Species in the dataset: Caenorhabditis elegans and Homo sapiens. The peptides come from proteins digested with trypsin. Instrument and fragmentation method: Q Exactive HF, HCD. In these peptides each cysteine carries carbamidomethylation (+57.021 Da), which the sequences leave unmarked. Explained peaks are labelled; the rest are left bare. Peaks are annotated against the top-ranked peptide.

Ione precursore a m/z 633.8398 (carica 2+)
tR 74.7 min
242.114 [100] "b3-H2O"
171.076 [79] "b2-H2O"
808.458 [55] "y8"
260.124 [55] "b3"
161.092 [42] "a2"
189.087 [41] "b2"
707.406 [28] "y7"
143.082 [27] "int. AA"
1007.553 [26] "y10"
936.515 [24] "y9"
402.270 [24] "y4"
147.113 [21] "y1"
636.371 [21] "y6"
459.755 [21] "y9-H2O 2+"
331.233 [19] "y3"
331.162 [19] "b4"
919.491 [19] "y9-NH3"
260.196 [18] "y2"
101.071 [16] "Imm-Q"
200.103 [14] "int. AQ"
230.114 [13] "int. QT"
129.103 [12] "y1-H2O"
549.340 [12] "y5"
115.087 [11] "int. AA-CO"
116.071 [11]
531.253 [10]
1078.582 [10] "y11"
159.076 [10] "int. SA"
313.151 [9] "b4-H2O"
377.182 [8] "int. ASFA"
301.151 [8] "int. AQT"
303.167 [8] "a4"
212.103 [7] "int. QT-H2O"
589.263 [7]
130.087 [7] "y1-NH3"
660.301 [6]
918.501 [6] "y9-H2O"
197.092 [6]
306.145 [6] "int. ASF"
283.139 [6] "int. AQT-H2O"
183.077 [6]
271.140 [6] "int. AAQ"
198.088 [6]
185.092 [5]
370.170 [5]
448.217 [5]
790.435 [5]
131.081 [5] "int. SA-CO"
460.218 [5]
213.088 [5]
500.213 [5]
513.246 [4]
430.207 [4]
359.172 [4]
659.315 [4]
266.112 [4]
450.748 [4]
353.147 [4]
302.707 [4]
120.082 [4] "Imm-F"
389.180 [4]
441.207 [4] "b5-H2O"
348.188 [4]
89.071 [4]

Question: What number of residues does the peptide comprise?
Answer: The peptide is 13 residues long.

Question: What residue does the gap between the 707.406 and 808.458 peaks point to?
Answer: Delta = 101.052; match: threonine (T) (residue mass 101.048).

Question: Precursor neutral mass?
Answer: Result 1265.665 Da; calc: (m/z − 1.00728) × 2.

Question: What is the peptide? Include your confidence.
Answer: TSAAQTASFAALK
Estimated confidence: almost certain

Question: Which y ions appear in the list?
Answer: y1, y2, y3, y4, y5, y6, y7, y8, y9, y10 and y11.

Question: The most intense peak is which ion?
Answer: Ion: b3-H2O. m/z: 242.114. Corresponds to the first 3 residues (TSA), charge 1+ after loss of water.

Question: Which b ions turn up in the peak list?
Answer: b2, b3 and b4.

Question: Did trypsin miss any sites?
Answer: No missed cleavages.